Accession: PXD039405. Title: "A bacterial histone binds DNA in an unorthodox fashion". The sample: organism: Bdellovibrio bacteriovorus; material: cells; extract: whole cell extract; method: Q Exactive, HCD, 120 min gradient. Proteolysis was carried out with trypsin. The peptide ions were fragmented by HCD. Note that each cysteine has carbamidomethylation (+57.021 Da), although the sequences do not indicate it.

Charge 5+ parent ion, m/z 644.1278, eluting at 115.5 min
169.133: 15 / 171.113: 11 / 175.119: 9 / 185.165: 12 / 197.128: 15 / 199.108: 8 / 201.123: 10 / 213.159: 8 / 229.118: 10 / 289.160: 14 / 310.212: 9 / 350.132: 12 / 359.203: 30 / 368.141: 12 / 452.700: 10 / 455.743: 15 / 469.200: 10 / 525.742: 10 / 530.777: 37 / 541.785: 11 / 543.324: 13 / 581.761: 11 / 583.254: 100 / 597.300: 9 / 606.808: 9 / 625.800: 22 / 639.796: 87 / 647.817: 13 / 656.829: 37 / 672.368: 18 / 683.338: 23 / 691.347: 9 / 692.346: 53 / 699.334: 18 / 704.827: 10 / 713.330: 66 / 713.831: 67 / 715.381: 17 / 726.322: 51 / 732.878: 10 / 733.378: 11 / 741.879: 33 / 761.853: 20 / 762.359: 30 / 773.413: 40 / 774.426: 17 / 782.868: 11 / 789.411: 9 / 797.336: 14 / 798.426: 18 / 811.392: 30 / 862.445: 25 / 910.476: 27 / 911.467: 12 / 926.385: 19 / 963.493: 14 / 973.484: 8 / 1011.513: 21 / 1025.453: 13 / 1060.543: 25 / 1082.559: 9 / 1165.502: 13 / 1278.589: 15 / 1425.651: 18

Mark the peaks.
b10++ (583.254), b11++ (639.796), b12++ iso1 (713.831), b12++ (713.330), y13++ (692.346), y7+ (773.413), y12++ (656.829), y14++ (741.879), b14++ (811.392), b13++ iso1 (762.359), y3+ (359.203), y8+ (910.476), y13-H2O++ (683.338), y9+ (1011.513), b13++ (761.853), y15++ (798.426), y6+ (672.368), b12+ (1425.651), int. PV (197.128), y8++ (455.743), int. PV-CO (169.133), b11+ (1278.589), y5+ (543.324), y12-H2O++ (647.817), b10+ (1165.502), int. VL-CO (185.165), y10++ (541.785), int. VA (171.113), y14-H2O++ iso1 (733.378), b8++ (469.200), int. ID-CO (201.123), y14-H2O++ (732.878), b9++ (525.742), int. ID (229.118), y11-H2O++ (597.300), y15-H2O++ (789.411), y1+ (175.119), y10+ (1082.559), int. PVL (310.212), int. VL (213.159)

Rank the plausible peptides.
{"NFHEGSHQIDIFPVLVATEATHTEALPSR": "almost certain"}

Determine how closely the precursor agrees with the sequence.
Since the calculated m/z is 644.1273, the error works out to +0.8 ppm.

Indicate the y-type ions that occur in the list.
y1, y3, y5, y6, y7, y8, y9, y10, y12, y13, y14 and y15.

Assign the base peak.
For m/z 583.254, the assignment is b10++: the first 10 residues (NFHEGSHQID), charge 2+.

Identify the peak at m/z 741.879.
You are looking at y14++ at m/z 741.879, which corresponds to the last 14 residues (VATEATHTEALPSR), charge 2+.